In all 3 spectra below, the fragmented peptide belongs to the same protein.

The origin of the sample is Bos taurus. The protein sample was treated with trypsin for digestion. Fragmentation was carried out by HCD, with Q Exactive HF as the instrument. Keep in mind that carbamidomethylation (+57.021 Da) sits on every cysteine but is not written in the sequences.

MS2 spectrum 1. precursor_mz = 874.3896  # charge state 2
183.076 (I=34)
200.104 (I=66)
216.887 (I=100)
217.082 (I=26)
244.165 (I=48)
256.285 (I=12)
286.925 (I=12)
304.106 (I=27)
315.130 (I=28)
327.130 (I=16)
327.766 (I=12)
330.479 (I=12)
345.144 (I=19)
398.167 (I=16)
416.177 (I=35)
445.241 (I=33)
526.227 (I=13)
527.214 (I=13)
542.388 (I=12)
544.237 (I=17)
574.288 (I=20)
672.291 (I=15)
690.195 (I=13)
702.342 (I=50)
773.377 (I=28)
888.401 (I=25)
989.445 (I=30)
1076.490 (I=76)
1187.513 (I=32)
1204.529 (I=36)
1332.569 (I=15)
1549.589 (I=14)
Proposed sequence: AQDTQQSTDAGAEGGSPK - secure
Peak annotations: 244.165 [y_2], 445.241 [y_5], 574.288 [y_6], 702.342 [y_8], 773.377 [y_9], 888.401 [y_10], 989.445 [y_11], 1076.490 [y_12], 1204.529 [y_13], 200.104 [b_2], 315.130 [b_3], 416.177 [b_4], 544.237 [b_5], 672.291 [b_6], 1187.513 [y_13-NH3], 183.076 [b_2-NH3], 398.167 [b_4-H2O], 526.227 [b_5-H2O], 527.214 [b_5-NH3], 217.082 [int(DT)]

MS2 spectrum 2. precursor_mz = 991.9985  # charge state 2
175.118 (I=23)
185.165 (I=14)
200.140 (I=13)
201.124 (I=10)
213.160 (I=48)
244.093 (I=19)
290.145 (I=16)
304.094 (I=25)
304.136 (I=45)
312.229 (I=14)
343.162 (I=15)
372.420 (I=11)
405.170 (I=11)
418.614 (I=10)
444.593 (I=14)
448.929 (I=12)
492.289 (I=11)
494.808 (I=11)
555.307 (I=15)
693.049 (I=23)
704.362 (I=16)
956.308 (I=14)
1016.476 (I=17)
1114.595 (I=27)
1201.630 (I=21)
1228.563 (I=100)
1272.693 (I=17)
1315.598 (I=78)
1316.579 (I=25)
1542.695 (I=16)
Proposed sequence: VLVENLSPDTMYEFAVR - secure
Peak annotations: 175.118 [y_1], 492.289 [y_4], 1016.476 [y_8], 1228.563 [y_10], 1315.598 [y_11], 1542.695 [y_13], 213.160 [b_2], 312.229 [b_3], 555.307 [b_5], 185.165 [a_2], 201.124 [int(LS)], 244.093 [int(EN)], 343.162 [int(VEN)]

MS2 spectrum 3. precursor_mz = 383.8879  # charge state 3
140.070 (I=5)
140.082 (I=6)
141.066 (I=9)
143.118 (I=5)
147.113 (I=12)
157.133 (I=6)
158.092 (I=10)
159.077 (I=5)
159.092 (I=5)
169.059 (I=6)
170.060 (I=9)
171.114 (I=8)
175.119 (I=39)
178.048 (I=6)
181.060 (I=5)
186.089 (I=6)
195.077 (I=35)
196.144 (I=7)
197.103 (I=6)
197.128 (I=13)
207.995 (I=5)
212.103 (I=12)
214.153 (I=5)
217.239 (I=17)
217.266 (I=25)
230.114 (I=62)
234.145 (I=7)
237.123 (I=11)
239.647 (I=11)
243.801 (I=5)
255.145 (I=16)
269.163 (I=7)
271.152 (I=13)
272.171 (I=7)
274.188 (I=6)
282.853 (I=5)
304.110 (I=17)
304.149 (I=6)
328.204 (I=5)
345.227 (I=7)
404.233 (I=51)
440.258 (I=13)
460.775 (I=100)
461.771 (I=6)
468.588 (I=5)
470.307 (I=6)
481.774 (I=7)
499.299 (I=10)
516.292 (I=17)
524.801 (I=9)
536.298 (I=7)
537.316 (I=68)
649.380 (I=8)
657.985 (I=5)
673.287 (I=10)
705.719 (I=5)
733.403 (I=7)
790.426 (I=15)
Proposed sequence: TQLGGRPPAPR - secure
Peak annotations: 175.119 [y_1], 272.171 [y_2], 440.258 [y_4], 537.316 [y_5], 269.163 [y_5++], 460.775 [y_9++], 524.801 [y_10++], 230.114 [b_2], 404.233 [b_8++], 158.092 [y_1-NH3], 255.145 [y_2-NH3], 733.403 [y_7-NH3], 516.292 [y_10-NH3++], 212.103 [b_2-H2O], 790.426 [b_8-NH3], 143.118 [int(LG-CO)], 171.114 [int(LG)], 271.152 [int(GGR)]

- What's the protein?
  Fibronectin type III domain-containing protein 1 (FNDC1, E1BI51).